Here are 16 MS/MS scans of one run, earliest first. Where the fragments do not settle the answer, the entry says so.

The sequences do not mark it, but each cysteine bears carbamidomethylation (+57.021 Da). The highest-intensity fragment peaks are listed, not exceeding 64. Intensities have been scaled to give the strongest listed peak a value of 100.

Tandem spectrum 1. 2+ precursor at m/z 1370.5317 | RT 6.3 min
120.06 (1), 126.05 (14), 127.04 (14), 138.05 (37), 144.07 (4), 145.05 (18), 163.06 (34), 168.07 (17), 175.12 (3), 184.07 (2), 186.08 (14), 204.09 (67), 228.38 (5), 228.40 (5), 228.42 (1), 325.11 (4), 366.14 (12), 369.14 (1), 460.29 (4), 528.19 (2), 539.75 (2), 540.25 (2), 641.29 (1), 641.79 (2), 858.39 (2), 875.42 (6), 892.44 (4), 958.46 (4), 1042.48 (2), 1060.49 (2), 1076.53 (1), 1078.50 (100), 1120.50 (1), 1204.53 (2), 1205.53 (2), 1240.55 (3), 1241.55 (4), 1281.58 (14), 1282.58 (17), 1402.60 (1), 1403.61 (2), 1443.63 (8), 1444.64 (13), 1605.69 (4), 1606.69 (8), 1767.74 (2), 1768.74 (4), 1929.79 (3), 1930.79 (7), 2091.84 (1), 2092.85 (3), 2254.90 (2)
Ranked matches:
1) ADN(HexNAc2Hex9)DTALR | 0.90
Mass error: +0.1 ppm
Order taken from the database: A1-D4, T5-L7
Ions assigned: 138.05: HexNAc fragment oxonium, 144.07: HexNAc fragment oxonium, 168.07: HexNAc-2H2O oxonium, 175.12: y1, 186.08: HexNAc-H2O oxonium, 204.09: HexNAc oxonium, 366.14: HexHexNAc oxonium, 460.29: y4, 528.19: Hex2HexNAc oxonium, 539.75: Y1(2+), 540.25: Y1(2+) isotope, 641.29: Y2(2+), 641.79: Y2(2+) isotope, 875.42: Y0, 1078.50: Y1, 1281.58: Y2, 1282.58: Y2 isotope, 1443.63: Y3, 1444.64: Y3 isotope, 1605.69: Y4, 1767.74: Y5, 1768.74: Y5 isotope

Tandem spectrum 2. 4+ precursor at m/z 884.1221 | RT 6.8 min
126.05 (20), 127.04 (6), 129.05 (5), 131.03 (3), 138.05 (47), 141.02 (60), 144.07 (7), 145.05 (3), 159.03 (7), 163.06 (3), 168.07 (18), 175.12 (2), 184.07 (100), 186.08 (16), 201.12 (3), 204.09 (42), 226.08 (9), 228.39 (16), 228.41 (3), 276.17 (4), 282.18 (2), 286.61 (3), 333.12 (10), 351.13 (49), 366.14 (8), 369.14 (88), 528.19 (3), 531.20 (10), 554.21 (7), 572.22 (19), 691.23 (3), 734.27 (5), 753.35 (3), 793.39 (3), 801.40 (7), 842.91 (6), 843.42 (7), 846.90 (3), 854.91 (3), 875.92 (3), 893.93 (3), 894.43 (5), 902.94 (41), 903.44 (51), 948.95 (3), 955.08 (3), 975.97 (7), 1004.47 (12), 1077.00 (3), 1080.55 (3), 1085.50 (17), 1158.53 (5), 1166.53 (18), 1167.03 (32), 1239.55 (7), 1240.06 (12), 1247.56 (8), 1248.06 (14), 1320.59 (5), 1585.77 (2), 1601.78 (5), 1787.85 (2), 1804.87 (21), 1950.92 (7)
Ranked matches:
1) LSVSSNEKTHN(HexNAc4Hex6Fuc1)ETR at M+1 | 0.90
Order taken from the database: L1-S2, V3-E12
Ions assigned: 138.05: HexNAc fragment oxonium, 144.07: HexNAc fragment oxonium, 168.07: HexNAc-2H2O oxonium, 175.12: y1, 186.08: HexNAc-H2O oxonium, 201.12: b2, 204.09: HexNAc oxonium, 276.17: y2, 282.18: b3-H2O, 366.14: HexHexNAc oxonium, 528.19: Hex2HexNAc oxonium, 801.40: Y0(2+), 902.94: Y1(2+), 903.44: Y1(2+) isotope, 975.97: Y1+Fuc(2+), 1004.47: Y2(2+), 1085.50: Y3(2+), 1166.53: Y4(2+), 1167.03: Y4(2+) isotope, 1247.56: Y5(2+), 1248.06: Y5(2+) isotope, 1601.78: Y0, 1804.87: Y1, 1950.92: Y1+Fuc

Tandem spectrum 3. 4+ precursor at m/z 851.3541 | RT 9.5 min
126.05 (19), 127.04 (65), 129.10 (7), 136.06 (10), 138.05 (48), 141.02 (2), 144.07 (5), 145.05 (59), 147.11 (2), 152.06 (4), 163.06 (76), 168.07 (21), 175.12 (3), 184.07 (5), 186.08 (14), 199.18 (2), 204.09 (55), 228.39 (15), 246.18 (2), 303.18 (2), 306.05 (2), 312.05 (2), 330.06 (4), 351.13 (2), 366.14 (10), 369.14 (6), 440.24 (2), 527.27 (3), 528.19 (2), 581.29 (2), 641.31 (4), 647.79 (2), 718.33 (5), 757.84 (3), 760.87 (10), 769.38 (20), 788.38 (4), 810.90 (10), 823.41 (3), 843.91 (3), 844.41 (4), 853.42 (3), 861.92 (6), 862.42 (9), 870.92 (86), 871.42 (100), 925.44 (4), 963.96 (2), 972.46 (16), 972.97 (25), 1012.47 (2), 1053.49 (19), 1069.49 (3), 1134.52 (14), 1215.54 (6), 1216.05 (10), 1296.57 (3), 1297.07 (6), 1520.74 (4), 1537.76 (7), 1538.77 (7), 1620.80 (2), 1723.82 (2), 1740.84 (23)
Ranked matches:
1) LLQN(HexNAc2Hex9)GSHFNSHQR | 0.90
Mass error: -0.4 ppm
Order taken from the database: L1-N4
Ions assigned: 138.05: HexNAc fragment oxonium, 144.07: HexNAc fragment oxonium, 168.07: HexNAc-2H2O oxonium, 175.12: y1, 186.08: HexNAc-H2O oxonium, 199.18: a2, 204.09: HexNAc oxonium, 303.18: y2, 366.14: HexHexNAc oxonium, 440.24: y3, 527.27: y4, 528.19: Hex2HexNAc oxonium, 641.31: y5, 647.79: y11-NH3(2+), 769.38: Y0(2+), 788.38: y6, 870.92: Y1(2+), 871.42: Y1(2+) isotope, 925.44: y7, 972.46: Y2(2+), 972.97: Y2(2+) isotope, 1012.47: y8, 1053.49: Y3(2+), 1069.49: y9, 1134.52: Y4(2+), 1215.54: Y5(2+), 1216.05: Y5(2+) isotope, 1537.76: Y0, 1538.77: Y0 isotope, 1740.84: Y1

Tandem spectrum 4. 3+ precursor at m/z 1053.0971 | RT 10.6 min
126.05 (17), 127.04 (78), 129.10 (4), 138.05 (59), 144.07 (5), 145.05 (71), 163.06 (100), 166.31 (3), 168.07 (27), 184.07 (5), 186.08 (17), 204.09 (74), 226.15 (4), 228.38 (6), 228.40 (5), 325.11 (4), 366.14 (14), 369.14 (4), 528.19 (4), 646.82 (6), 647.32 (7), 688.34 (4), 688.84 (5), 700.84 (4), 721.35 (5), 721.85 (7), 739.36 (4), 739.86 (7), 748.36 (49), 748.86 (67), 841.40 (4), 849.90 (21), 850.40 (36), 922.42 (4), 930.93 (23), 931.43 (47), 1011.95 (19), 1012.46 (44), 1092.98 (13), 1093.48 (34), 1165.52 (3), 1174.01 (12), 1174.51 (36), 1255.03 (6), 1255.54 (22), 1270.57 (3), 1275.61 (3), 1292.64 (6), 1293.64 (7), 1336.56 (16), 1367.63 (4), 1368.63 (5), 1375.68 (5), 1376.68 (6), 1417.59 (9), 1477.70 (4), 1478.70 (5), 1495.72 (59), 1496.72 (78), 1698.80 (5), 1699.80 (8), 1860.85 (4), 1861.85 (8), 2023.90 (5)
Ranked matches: no reliable match

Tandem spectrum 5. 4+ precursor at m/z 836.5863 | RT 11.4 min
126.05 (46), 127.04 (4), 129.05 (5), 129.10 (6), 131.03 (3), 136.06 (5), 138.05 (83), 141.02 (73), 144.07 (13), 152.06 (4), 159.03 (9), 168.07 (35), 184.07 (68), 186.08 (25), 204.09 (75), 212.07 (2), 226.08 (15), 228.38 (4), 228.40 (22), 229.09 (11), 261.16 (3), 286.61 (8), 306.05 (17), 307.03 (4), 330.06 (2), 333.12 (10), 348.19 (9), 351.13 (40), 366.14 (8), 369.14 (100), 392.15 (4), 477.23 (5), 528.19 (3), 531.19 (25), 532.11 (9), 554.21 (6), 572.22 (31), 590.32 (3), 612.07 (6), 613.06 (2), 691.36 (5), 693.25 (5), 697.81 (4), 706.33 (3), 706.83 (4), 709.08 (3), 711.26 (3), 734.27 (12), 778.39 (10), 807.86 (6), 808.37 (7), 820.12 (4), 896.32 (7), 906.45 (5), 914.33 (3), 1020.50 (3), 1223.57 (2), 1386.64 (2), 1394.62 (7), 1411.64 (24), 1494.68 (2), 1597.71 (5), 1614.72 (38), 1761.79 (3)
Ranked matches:
1) NNYN(HexNAc4Hex6Fuc1)QSTLESNK at M+1 | 0.90
Order taken from the database: N11-K12
Ions assigned: 129.10: y1-H2O, 138.05: HexNAc fragment oxonium, 144.07: HexNAc fragment oxonium, 168.07: HexNAc-2H2O oxonium, 186.08: HexNAc-H2O oxonium, 204.09: HexNAc oxonium, 212.07: b2-NH3, 229.09: b2, 261.16: y2, 348.19: y3, 366.14: HexHexNAc oxonium, 392.15: b3, 477.23: y4, 528.19: Hex2HexNAc oxonium, 590.32: y5, 691.36: y6, 706.33: Y0(2+), 706.83: Y0(2+) isotope, 778.39: y7, 807.86: Y1(2+), 808.37: Y1(2+) isotope, 906.45: y8, 1020.50: y9, 1411.64: Y0, 1614.72: Y1

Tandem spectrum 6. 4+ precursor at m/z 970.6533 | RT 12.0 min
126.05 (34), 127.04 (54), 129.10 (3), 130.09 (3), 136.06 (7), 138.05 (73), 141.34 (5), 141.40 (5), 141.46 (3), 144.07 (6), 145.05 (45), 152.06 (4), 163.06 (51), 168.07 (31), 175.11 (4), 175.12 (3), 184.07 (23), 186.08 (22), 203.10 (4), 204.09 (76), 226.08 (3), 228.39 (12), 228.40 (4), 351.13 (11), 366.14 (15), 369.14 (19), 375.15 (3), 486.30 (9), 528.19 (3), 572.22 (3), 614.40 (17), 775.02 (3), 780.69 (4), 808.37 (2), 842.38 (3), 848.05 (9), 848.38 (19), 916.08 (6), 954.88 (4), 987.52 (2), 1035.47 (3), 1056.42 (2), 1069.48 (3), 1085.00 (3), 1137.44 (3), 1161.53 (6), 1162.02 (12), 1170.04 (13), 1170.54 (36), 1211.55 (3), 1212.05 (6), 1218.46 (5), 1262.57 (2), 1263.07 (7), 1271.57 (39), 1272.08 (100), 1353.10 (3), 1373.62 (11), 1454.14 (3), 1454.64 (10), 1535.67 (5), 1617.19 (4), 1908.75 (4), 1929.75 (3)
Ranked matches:
1) TTGDVTN(HexNAc2Hex7)GSCACKEEDKPITR | 0.90
Mass error: +0.7 ppm
Order taken from the database: G3-D4, V5-K13, E14-D16, P18-T20
Ions assigned: 138.05: HexNAc fragment oxonium, 144.07: HexNAc fragment oxonium, 168.07: HexNAc-2H2O oxonium, 175.11: a2, 175.12: y1, 186.08: HexNAc-H2O oxonium, 203.10: b2, 204.09: HexNAc oxonium, 366.14: HexHexNAc oxonium, 375.15: b4, 486.30: y4, 528.19: Hex2HexNAc oxonium, 614.40: y5, 848.05: Y1(3+), 848.38: Y1(3+) isotope, 987.52: y8, 1170.04: Y0(2+), 1271.57: Y1(2+), 1272.08: Y1(2+) isotope, 1454.14: Y3(2+)

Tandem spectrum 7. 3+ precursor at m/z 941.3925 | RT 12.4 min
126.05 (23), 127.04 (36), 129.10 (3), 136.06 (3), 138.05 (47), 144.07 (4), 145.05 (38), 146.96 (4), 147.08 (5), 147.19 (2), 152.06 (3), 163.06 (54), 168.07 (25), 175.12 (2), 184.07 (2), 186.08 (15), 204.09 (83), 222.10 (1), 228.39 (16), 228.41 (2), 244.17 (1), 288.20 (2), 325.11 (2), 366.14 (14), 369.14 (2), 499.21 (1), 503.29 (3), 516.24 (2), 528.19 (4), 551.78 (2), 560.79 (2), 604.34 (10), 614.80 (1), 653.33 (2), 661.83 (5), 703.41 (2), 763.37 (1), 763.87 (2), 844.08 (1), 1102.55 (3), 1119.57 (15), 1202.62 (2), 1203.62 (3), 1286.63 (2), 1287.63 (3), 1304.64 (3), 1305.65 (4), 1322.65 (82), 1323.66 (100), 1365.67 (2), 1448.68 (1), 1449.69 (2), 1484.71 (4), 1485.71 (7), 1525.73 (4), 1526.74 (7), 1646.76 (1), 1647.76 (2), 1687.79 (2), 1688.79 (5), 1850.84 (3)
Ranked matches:
1) SSQN(HexNAc2Hex8)VTSQLR | 0.90
Mass error: +2.2 ppm
Order taken from the database: S1-N4, S7-Q8
Ions assigned: 138.05: HexNAc fragment oxonium, 144.07: HexNAc fragment oxonium, 147.08: a2, 168.07: HexNAc-2H2O oxonium, 175.12: y1, 186.08: HexNAc-H2O oxonium, 204.09: HexNAc oxonium, 288.20: y2, 366.14: HexHexNAc oxonium, 499.21: b5-NH3, 503.29: y4, 516.24: b5, 528.19: Hex2HexNAc oxonium, 604.34: y5, 661.83: Y1(2+), 703.41: y6, 763.37: Y2(2+), 763.87: Y2(2+) isotope, 1119.57: Y0, 1322.65: Y1, 1323.66: Y1 isotope, 1525.73: Y2, 1526.74: Y2 isotope, 1687.79: Y3

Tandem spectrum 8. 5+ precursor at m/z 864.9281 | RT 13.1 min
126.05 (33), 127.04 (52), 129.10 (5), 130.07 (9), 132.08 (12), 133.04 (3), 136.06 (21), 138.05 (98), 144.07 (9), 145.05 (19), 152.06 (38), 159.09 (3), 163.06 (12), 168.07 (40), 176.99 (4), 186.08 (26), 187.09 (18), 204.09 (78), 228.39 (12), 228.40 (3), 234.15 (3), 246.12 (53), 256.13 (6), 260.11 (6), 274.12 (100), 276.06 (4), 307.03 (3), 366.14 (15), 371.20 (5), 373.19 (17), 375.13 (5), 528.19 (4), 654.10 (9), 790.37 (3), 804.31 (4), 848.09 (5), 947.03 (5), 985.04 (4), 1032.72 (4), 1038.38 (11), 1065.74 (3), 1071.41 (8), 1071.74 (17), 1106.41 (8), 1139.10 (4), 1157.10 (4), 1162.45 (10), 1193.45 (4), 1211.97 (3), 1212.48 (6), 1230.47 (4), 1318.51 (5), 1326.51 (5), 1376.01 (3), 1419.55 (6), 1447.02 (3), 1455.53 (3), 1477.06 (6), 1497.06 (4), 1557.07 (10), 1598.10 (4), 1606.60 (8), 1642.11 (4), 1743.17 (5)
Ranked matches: no confident match

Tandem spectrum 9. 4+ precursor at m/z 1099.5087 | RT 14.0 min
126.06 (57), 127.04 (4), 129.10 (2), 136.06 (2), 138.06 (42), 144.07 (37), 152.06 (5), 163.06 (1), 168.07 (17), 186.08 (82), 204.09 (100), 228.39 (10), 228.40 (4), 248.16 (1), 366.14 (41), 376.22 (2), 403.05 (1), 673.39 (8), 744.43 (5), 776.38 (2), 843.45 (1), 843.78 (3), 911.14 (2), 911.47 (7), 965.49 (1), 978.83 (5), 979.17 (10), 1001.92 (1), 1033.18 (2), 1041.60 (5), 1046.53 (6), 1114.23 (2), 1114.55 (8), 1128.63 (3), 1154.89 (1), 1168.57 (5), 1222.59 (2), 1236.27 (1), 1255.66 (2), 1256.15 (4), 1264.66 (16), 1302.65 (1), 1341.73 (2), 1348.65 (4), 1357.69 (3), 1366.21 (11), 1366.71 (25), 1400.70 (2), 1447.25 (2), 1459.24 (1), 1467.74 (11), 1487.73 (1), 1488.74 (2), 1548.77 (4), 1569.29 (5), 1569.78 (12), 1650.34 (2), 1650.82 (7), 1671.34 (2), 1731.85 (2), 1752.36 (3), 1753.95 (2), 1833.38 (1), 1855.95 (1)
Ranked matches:
1) KNETTTTPKADNVSPTVAPTVQTK with an N-glycan of composition HexNAc6Hex4 (+1866.688 Da); the site is not settled | 0.90
Ions assigned: 129.10: y1-H2O, 138.06: HexNAc fragment oxonium, 144.07: HexNAc fragment oxonium, 168.07: HexNAc-2H2O oxonium, 186.08: HexNAc-H2O oxonium, 204.09: HexNAc oxonium, 248.16: y2, 366.14: HexHexNAc oxonium, 376.22: y3, 673.39: y6, 744.43: y7, 776.38: b7, 843.45: Y0(3+), 843.78: Y0(3+) isotope, 911.14: Y1(3+), 911.47: Y1(3+) isotope, 978.83: Y2(3+), 979.17: Y2(3+) isotope, 1041.60: y10, 1128.63: y11, 1264.66: Y0(2+), 1341.73: y13, 1366.21: Y1(2+), 1366.71: Y1(2+) isotope, 1400.70: b13, 1467.74: Y2(2+), 1487.73: b14, 1488.74: b14 isotope, 1548.77: Y3(2+), 1855.95: b18

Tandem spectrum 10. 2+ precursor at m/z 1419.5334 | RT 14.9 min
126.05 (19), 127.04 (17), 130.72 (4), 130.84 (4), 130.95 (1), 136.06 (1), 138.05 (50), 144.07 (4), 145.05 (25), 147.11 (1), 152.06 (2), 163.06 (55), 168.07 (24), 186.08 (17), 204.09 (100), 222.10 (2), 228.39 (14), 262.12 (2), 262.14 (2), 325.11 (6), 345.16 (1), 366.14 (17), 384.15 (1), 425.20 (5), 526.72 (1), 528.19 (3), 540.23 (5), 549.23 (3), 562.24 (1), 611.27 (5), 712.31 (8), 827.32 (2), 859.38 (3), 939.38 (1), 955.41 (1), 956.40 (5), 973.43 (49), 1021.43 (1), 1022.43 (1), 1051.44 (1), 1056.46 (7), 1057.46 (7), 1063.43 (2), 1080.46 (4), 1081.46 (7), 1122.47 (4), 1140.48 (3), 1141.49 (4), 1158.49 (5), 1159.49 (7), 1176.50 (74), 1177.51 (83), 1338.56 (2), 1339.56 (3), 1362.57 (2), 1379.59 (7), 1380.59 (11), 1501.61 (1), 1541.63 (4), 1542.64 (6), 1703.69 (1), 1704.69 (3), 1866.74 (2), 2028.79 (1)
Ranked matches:
1) N(HexNAc2Hex9)FTADYDK | 0.90
Mass error: -0.3 ppm
Order taken from the database: none
Ions assigned: 138.05: HexNAc fragment oxonium, 144.07: HexNAc fragment oxonium, 147.11: y1, 168.07: HexNAc-2H2O oxonium, 186.08: HexNAc-H2O oxonium, 204.09: HexNAc oxonium, 262.12: b2, 262.14: y2, 345.16: b3-H2O, 366.14: HexHexNAc oxonium, 425.20: y3, 528.19: Hex2HexNAc oxonium, 540.23: y4, 549.23: b5, 611.27: y5, 712.31: y6, 827.32: b7, 859.38: y7, 973.43: Y0, 1176.50: Y1, 1177.51: Y1 isotope, 1379.59: Y2, 1380.59: Y2 isotope, 1541.63: Y3, 1542.64: Y3 isotope, 1703.69: Y4

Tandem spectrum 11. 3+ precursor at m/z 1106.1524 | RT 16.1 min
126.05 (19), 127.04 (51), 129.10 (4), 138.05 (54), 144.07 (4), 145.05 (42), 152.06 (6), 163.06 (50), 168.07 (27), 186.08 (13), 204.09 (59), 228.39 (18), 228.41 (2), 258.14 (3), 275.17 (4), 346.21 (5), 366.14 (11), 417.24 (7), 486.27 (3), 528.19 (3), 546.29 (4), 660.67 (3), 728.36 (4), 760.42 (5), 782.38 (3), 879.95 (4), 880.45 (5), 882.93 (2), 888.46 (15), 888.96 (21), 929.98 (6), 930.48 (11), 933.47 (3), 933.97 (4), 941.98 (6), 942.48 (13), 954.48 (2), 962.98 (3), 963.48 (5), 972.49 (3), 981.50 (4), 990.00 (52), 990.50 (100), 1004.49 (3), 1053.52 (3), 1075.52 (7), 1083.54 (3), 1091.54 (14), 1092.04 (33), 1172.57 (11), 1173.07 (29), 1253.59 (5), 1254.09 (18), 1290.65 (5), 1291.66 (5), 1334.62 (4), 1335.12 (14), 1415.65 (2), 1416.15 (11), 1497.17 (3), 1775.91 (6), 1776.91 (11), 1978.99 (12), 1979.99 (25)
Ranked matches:
1) SKGN(HexNAc2Hex7)VSKAEDTIEAAQK | 0.90
Mass error: +0.2 ppm
Order taken from the database: S1-V5, S6-K7, E9-D10, T11-I12, Q16-K17
Ions assigned: 129.10: y1-H2O, 138.05: HexNAc fragment oxonium, 144.07: HexNAc fragment oxonium, 168.07: HexNAc-2H2O oxonium, 186.08: HexNAc-H2O oxonium, 204.09: HexNAc oxonium, 258.14: y2-NH3, 275.17: y2, 346.21: y3, 366.14: HexHexNAc oxonium, 417.24: y4, 486.27: b5, 528.19: Hex2HexNAc oxonium, 546.29: y5, 760.42: y7, 888.46: Y0(2+), 888.96: Y0(2+) isotope, 990.00: Y1(2+), 990.50: Y1(2+) isotope, 1004.49: y9, 1075.52: y10, 1091.54: Y2(2+), 1092.04: Y2(2+) isotope, 1172.57: Y3(2+), 1173.07: Y3(2+) isotope, 1253.59: Y4(2+), 1290.65: y12, 1291.66: y12 isotope, 1334.62: Y5(2+), 1775.91: Y0, 1776.91: Y0 isotope, 1978.99: Y1, 1979.99: Y1 isotope

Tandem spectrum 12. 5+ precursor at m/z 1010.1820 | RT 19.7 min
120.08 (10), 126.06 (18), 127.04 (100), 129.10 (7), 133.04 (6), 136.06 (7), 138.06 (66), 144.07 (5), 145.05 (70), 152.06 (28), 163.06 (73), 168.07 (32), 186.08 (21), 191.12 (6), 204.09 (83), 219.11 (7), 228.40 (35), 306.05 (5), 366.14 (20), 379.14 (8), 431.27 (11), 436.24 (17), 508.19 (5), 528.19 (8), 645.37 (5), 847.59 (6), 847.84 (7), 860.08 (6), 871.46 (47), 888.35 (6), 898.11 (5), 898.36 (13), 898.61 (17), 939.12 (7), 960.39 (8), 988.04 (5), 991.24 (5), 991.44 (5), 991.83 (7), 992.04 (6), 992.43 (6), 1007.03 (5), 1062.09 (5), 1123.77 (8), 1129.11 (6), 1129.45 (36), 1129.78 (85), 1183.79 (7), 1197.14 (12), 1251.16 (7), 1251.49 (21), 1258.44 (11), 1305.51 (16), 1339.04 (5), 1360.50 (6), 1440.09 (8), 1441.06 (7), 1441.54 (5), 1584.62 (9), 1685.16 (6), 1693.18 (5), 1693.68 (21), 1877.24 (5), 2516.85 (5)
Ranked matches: no confident match

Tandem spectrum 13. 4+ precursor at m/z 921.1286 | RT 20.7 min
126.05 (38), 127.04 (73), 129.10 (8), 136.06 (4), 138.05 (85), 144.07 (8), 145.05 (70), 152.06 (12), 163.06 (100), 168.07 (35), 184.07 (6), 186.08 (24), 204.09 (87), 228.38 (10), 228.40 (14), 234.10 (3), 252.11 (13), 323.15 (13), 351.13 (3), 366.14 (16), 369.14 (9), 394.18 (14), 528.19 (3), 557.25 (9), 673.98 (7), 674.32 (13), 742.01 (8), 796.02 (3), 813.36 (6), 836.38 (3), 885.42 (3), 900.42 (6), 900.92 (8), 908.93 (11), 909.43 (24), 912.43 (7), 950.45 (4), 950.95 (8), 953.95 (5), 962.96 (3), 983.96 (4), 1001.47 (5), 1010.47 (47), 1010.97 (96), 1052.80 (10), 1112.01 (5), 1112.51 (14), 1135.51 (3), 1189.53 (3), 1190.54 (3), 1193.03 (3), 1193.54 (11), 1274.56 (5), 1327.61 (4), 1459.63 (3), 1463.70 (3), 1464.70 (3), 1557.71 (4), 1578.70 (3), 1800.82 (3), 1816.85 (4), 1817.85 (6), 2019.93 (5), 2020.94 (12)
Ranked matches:
1) GGHAAYGQAVNYHMVN(HexNAc2Hex9)K | 0.90
Mass error: +1.0 ppm
Order taken from the database: G1-H3, G7-A9, N11-Y12, H13-K17
Ions assigned: 129.10: y1-H2O, 138.05: HexNAc fragment oxonium, 144.07: HexNAc fragment oxonium, 168.07: HexNAc-2H2O oxonium, 186.08: HexNAc-H2O oxonium, 204.09: HexNAc oxonium, 234.10: b3-H2O, 252.11: b3, 323.15: b4, 366.14: HexHexNAc oxonium, 394.18: b5, 528.19: Hex2HexNAc oxonium, 557.25: b6, 673.98: Y1(3+), 674.32: Y1(3+) isotope, 813.36: b9, 908.93: Y0(2+), 909.43: Y0(2+) isotope, 912.43: b10, 1010.47: Y1(2+), 1010.97: Y1(2+) isotope, 1112.01: Y2(2+), 1189.53: b12, 1190.54: b12 isotope, 1193.03: Y3(2+), 1816.85: Y0, 1817.85: Y0 isotope, 2019.93: Y1

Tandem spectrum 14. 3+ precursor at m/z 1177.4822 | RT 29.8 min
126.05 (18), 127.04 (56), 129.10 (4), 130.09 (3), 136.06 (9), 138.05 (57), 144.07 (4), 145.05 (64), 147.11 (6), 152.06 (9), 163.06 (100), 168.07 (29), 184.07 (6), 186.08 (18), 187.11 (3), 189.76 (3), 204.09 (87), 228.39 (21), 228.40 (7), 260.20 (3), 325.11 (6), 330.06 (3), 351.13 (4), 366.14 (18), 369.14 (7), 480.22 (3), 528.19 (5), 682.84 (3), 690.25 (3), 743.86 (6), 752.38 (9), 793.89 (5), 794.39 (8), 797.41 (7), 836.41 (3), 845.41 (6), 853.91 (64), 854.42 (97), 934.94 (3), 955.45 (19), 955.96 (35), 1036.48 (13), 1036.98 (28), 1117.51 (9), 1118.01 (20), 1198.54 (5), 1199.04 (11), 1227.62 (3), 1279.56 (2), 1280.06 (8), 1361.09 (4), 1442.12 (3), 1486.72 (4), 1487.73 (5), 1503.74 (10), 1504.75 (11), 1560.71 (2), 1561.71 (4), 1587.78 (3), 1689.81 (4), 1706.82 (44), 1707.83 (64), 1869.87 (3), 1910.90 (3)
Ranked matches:
1) DVQHN(HexNAc2Hex10)ISSSEFIK | 0.90
Mass error: +0.4 ppm
Order taken from the database: D1-H4, N5-I6, S8-F11
Ions assigned: 129.10: y1-H2O, 130.09: y1-NH3, 138.05: HexNAc fragment oxonium, 144.07: HexNAc fragment oxonium, 147.11: y1, 168.07: HexNAc-2H2O oxonium, 186.08: HexNAc-H2O oxonium, 187.11: a2, 204.09: HexNAc oxonium, 260.20: y2, 366.14: HexHexNAc oxonium, 480.22: b4, 528.19: Hex2HexNAc oxonium, 752.38: Y0(2+), 794.39: b7, 797.41: y7, 853.91: Y1(2+), 854.42: Y1(2+) isotope, 955.45: Y2(2+), 955.96: Y2(2+) isotope, 1036.48: Y3(2+), 1036.98: Y3(2+) isotope, 1117.51: Y4(2+), 1118.01: Y4(2+) isotope, 1198.54: Y5(2+), 1199.04: Y5(2+) isotope, 1503.74: Y0, 1504.75: Y0 isotope, 1706.82: Y1, 1707.83: Y1 isotope

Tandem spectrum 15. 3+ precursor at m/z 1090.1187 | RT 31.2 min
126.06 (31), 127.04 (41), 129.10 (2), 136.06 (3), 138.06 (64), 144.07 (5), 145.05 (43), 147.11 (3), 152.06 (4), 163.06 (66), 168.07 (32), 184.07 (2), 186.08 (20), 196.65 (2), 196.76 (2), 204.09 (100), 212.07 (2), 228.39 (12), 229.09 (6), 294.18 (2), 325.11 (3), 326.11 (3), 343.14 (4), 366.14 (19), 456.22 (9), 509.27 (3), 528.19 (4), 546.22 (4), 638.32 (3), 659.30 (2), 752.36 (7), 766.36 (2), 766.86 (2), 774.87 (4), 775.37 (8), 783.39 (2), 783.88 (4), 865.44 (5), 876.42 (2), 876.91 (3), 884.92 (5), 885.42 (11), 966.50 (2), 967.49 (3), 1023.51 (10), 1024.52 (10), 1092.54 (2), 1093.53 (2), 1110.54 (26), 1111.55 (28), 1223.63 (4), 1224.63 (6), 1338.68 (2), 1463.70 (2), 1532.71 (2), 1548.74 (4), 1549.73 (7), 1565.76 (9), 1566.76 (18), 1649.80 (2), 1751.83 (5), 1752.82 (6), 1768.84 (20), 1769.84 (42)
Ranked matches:
1) NNN(HexNAc2Hex8)ISGTLNENTFK | 0.90
Mass error: +1.5 ppm
Order taken from the database: N11-T12
Ions assigned: 129.10: y1-H2O, 138.06: HexNAc fragment oxonium, 144.07: HexNAc fragment oxonium, 147.11: y1, 168.07: HexNAc-2H2O oxonium, 186.08: HexNAc-H2O oxonium, 204.09: HexNAc oxonium, 212.07: b2-NH3, 229.09: b2, 294.18: y2, 326.11: b3-NH3, 343.14: b3, 366.14: HexHexNAc oxonium, 456.22: b4, 509.27: y4, 528.19: Hex2HexNAc oxonium, 638.32: y5, 752.36: y6, 783.39: Y0(2+), 865.44: y7, 884.92: Y1(2+), 966.50: y8, 967.49: y8 isotope, 1023.51: y9, 1024.52: y9 isotope, 1092.54: y10-H2O, 1110.54: y10, 1111.55: y10 isotope, 1223.63: y11, 1224.63: y11 isotope, 1565.76: Y0, 1768.84: Y1

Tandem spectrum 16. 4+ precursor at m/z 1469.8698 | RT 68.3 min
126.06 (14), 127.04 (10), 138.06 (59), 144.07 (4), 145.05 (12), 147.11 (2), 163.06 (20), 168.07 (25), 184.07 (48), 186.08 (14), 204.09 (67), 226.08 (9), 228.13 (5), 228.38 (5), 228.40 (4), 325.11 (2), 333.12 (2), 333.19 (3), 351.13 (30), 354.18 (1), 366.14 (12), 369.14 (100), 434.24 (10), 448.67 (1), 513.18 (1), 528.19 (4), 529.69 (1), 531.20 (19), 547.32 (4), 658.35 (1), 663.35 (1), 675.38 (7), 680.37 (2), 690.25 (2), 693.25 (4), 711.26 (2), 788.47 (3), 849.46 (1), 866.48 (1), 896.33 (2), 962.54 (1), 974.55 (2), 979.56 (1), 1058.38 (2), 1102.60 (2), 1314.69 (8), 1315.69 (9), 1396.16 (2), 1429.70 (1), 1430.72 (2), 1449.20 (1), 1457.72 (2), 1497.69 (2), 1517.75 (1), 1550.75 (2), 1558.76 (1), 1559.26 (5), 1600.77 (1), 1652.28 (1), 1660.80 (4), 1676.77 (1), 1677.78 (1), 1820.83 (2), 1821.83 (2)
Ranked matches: unidentified

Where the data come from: The study covers Spodoptera frugiperda and Trichoplusia ni. Conditions of this sample: strain: Sf9; material: whole cell lysate; medium: IPL-41 medium without additives; time: 4 days; extract: tryptic glycopeptides, IP-HILIC enriched; fraction: IP-HILIC fraction 39. Protease used: trypsin. The peptides were measured on Orbitrap Exploris 480.